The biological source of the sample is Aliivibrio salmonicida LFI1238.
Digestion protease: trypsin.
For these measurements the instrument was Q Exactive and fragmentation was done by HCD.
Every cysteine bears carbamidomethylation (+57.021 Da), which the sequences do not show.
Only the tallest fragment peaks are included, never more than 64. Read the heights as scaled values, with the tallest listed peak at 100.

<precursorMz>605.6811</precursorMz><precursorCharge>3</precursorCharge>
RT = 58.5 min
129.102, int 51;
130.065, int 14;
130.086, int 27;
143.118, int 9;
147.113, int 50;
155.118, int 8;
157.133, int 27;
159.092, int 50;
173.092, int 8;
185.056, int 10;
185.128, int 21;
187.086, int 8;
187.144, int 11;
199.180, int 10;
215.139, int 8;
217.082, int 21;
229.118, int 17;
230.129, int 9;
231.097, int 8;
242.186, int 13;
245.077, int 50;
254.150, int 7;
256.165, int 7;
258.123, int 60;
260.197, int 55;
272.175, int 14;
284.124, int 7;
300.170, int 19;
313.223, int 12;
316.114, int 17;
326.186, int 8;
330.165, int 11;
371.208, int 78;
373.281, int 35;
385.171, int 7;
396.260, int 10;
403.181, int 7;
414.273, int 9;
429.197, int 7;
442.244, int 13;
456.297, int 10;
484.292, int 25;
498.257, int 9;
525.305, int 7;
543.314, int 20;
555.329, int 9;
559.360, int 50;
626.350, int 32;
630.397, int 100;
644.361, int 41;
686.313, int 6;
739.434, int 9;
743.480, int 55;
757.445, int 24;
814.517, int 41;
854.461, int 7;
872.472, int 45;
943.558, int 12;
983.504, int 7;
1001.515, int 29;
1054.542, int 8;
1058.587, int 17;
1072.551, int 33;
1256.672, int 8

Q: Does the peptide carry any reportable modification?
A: Nope.

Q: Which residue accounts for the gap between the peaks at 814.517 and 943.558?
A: The residue mass of glutamate (E) is 129.043, which matches the gap of 129.041.

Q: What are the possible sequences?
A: KLATETLDEAIAWLIK
Assignment confidence: high

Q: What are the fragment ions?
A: {"y1": 147.113, "y2": 260.197, "y3": 373.281, "y3^2+": 187.144, "y4": 559.360, "y5": 630.397, "y6": 743.480, "y7": 814.517, "y8": 943.558, "y9": 1058.587, "b2": 242.186, "b3": 313.223, "b4": 414.273, "b5": 543.314, "b6": 644.361, "b7": 757.445, "b8": 872.472, "b9": 1001.515, "b10": 1072.551, "b12": 1256.672, "y1-H2O": 129.102, "y1-NH3": 130.086, "b4-H2O": 396.260, "b5-H2O": 525.305, "b6-H2O": 626.350, "b7-H2O": 739.434, "b8-H2O": 854.461, "b9-H2O": 983.504, "b10-H2O": 1054.542, "LA-CO internal": 157.133, "AT internal": 173.092, "LA internal": 185.128, "TL internal": 215.139, "DE-CO internal": 217.082, "LD internal": 229.118, "AW-CO internal": 230.129, "TE internal": 231.097, "DE internal": 245.077, "AIA internal": 256.165, "AW internal": 258.123, "WL-CO internal": 272.175, "WL internal": 300.170, "DEA internal": 316.114, "TLD internal": 330.165, "IAW internal": 371.208, "ATET internal": 403.181, "LDEA internal": 429.197, "AIAW internal": 442.244, "IAWL internal": 484.292, "immonium W": 159.092}

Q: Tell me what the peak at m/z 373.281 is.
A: m/z 373.281 is identified as y3, representing the last 3 residues (LIK), charge 1+.

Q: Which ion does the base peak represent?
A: m/z 630.397 is identified as y5, representing the last 5 residues (AWLIK), charge 1+.